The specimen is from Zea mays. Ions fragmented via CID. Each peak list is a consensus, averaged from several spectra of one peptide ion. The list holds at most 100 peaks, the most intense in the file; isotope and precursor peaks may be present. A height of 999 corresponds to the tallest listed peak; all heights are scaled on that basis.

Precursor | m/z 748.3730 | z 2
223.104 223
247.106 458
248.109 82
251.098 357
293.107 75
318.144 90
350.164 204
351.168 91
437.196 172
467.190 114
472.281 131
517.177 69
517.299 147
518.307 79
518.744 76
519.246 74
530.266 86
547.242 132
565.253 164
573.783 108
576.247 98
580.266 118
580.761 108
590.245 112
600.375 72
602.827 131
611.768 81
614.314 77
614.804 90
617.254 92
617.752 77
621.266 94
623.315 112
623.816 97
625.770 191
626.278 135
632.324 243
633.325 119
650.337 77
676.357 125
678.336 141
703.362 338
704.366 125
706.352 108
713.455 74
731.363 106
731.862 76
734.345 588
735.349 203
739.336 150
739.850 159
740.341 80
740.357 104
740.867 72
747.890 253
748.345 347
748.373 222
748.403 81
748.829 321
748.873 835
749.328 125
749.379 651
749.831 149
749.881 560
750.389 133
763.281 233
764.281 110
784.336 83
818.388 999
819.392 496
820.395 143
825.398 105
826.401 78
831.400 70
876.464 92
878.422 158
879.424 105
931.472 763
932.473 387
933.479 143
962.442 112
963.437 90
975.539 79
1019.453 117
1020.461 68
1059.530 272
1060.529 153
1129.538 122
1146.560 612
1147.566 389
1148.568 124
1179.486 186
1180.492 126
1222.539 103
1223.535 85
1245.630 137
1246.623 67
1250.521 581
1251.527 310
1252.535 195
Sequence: SYVSQLDADTLQR (confidence 99%)
PTMs: none
Monoisotopic mass: 1494.7314 Da
Share of listed intensity explained: 44%
Backbone bonds with an ion: 8 of 12
Residues whose order the peaks leave open: S1-Y2, T10-R13
Labelled peaks:
  517.299 y4+
  632.324 y5+
  703.362 y6+
  818.388 y7+
  931.472 y8+
  1059.530 y9+
  530.266 y9++
  1146.560 y10+
  573.783 y10++
  1245.630 y11+
  623.315 y11++
  251.098 b2+
  350.164 b3+
  437.196 b4+
  565.253 b5+
  678.336 b6+
  614.314 y5-H2O+
  1129.538 y10-NH3+
  614.804 y11-NH3++
  547.242 b5-H2O+
  223.104 a2+
  650.337 a6+
  739.850 precursor-NH3++
  351.168 b3+ M+1
  518.307 y4+ M+1
  623.816 y11++ M+1
  633.325 y5+ M+1
  704.366 y6+ M+1
  740.341 precursor-NH3++ M+1
  740.357 precursor-NH3++ M+1
  740.867 precursor-NH3++ M+2
  819.392 y7+ M+1
  820.395 y7+ M+2
  932.473 y8+ M+1
  933.479 y8+ M+2
  1060.529 y9+ M+1
  1147.566 y10+ M+1
  1148.568 y10+ M+2
  1246.623 y11+ M+1